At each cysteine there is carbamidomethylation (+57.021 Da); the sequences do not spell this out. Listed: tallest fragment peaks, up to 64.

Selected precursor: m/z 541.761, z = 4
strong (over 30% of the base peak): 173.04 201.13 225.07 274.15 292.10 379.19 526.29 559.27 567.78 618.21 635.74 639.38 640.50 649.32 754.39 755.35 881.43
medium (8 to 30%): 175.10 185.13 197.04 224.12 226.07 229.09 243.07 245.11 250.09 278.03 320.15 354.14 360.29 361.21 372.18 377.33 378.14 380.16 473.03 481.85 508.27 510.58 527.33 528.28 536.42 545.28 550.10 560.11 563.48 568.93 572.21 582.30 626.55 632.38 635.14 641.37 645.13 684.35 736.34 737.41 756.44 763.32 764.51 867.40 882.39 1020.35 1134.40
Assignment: GDSK(+8.01)K(+8.01)DDEENYLDLFSHK(+8.01)
Probability: 0.99
Modifications: a heavy SILAC label on K4, a heavy SILAC label on K5 and a heavy SILAC label on K18
Share of listed intensity explained: 52%
Cleavages seen: 10 of 17
From protein: KH domain-containing, RNA-binding, signal transduction-associated protein 1 (KHDRBS1, Q07666)
Location: 135-152
Residues whose order the peaks leave open: G1-D2, K4-E9, H17-K18
Peak assignments: 173.04 b2+, 274.15 y2-H2O+, 292.10 y2+, 320.15 y5++, 361.21 y3-H2O+, 378.14 b4-H2O+, 379.19 y3+, 380.16 y3+ iso1, 508.27 y4-H2O+, 510.58 b9++, 526.29 y4+, 527.33 y4+ iso1, 567.78 b10++, 635.74 y15+++, 639.38 y5+, 640.50 b11-H2O++, 649.32 b11++, 736.34 y6-H2O+, 754.39 y6+, 755.35 y6+ iso1, 763.32 b13++, 867.40 y7+, 1020.35 b9+, 1134.40 b10+

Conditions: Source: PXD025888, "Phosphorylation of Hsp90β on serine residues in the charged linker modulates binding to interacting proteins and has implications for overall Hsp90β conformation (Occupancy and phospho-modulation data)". Species of origin: Homo sapiens. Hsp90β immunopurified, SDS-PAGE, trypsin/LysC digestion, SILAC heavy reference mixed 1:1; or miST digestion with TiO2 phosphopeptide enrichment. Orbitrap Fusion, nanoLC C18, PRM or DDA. The mass spectrometer used for acquisition was Orbitrap Fusion. Fragment tolerance: 0.5 m/z.